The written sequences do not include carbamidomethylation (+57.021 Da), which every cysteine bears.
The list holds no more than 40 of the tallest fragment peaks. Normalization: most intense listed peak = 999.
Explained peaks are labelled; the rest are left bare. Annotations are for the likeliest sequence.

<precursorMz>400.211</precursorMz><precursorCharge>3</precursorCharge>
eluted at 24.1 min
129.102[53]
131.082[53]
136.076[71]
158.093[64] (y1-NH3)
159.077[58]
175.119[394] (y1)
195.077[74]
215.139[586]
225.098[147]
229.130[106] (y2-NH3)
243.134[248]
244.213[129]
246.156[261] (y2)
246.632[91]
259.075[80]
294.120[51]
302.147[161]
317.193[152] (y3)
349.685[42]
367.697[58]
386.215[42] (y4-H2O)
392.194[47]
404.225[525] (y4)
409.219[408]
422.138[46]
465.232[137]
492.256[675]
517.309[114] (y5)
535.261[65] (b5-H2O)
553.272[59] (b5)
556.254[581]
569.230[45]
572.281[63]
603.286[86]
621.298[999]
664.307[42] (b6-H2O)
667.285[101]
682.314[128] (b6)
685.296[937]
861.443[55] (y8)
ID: ISHSQELSAAR
Match probability: 99%
Matched intensity: 25%
Bonds covered: 7 of 10
Source protein: Vacuolar ATP synthase subunit E, putative (EHI_182560, C4LV37)
Location: 68-78
Organism: Entamoeba histolytica

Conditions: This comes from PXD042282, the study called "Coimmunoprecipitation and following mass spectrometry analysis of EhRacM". The sample comes from Entamoeba histolytica HM-1:IMSS. Sample details: strain: HM-1:IMSS; material: trophozoites; genotype: empty vector (pEhEx-HA mock); treatment: DSP crosslinking; medium: BIS medium; extract: anti-HA co-immunoprecipitation eluate. Proteins were cut into peptides with trypsin. Analysis was carried out on Orbitrap Fusion Lumos.